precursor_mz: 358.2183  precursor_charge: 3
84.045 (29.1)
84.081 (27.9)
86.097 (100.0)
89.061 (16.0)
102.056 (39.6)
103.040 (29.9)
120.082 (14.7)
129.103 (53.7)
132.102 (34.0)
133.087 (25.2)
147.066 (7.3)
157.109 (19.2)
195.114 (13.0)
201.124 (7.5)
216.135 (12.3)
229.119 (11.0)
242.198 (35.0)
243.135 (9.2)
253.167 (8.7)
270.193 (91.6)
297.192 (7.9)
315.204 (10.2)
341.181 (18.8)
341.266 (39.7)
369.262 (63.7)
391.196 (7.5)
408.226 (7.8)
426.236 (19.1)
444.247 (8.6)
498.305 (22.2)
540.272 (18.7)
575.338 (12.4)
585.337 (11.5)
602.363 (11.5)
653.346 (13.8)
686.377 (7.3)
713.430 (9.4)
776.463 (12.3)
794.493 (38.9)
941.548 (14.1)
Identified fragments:
m/z 132.102: y1 +L
m/z 575.338: y5
m/z 270.193: b2 +RL
m/z 369.262: b3 +V
m/z 498.305: b4 +E
m/z 585.337: b5 +S
m/z 713.430: b6 +K
m/z 941.548: b8 +VE
m/z 243.135: y2-H2O
m/z 686.377: y6-H2O
m/z 253.167: b2-NH3
m/z 794.493: b7-H2O
m/z 242.198: a2
m/z 341.266: a3
m/z 201.124: int(VE-CO)
m/z 216.135: int(SK)
m/z 229.119: int(VE)
m/z 297.192: int(SKV-H2O)
m/z 315.204: int(SKV)
m/z 444.247: int(VESK)
m/z 84.045: E-H2O immonium
m/z 84.081: K-NH3 immonium
m/z 86.097: L/I immonium
m/z 102.056: E immonium
Top hit: RLVESKVEL (very high)
PTMs: none
Precursor mass error: +4.0 ppm
Matched intensity: 69%
Bonds covered: 6 of 8
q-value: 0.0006
Species: Homo sapiens
Precursor neutral mass: 1071.633 Da

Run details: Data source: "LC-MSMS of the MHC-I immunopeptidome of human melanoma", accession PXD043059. The sample derives from Homo sapiens. The sample: extract: MHC class I immunoprecipitated peptides. Undigested sample; no protease applied. Instrument used: orbitrap.